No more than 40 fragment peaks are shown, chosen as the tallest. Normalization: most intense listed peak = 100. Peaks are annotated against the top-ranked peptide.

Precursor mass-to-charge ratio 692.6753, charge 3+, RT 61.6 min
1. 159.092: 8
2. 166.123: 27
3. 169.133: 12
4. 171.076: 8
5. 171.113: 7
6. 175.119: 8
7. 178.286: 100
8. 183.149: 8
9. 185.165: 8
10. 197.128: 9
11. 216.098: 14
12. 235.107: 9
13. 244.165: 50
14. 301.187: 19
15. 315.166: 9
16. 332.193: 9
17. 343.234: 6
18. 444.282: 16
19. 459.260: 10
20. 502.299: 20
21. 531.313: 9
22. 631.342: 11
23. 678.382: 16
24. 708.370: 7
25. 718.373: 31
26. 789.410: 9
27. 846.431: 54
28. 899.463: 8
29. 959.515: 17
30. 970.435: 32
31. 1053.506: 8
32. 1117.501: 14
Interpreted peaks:
332.193 → y3 +NAK
502.299 → y5 +GL
631.342 → y6 +E
718.373 → y7 +S
789.410 → y8 +A
846.431 → y9 +G
959.515 → y10 +L
708.370 → b6
970.435 → b8 +M[+15.9949]D
1117.501 → b9 +F
315.166 → y3-NH3
1053.506 → b9-CH4SO
216.098 → internal GAS
What it could be:
1. KVADFFM[+15.9949]DFLGASEGLNAK [0.99]
PTMs: oxidation on M7
Calculated mass: 2075.0034 Da
Cleavages seen: 9 of 18
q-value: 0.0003
Protein: Nucleoid-associated protein YejK (yejK, Q8XE68)
Location: 177-195

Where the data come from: Sample origin: Escherichia coli. Anti-FLAG pulldown with TEV elution; sulfo-SDA crosslinking (50-1000 µM) with UV stimulation at 365 nm; LysC/trypsin digestion; Superdex peptide SEC fractionation; nanoLC on 50 cm EASY-Spray C18; Orbitrap Fusion Lumos DDA with HCD; xiSEARCH. Recorded for this sample: run type: fraction series; strain: K12; material: affinity pull-down eluate from cell lysate; genotype: SPA-tagged yacL; treatment: anti-FLAG pull-down, bait YacL; extract: sulfo-SDA crosslinked tryptic peptides, peptide size exclusion fraction; fraction: SEC fraction 07. The digesting enzyme was trypsin. The mass spectrometer used for acquisition was Orbitrap Fusion Lumos.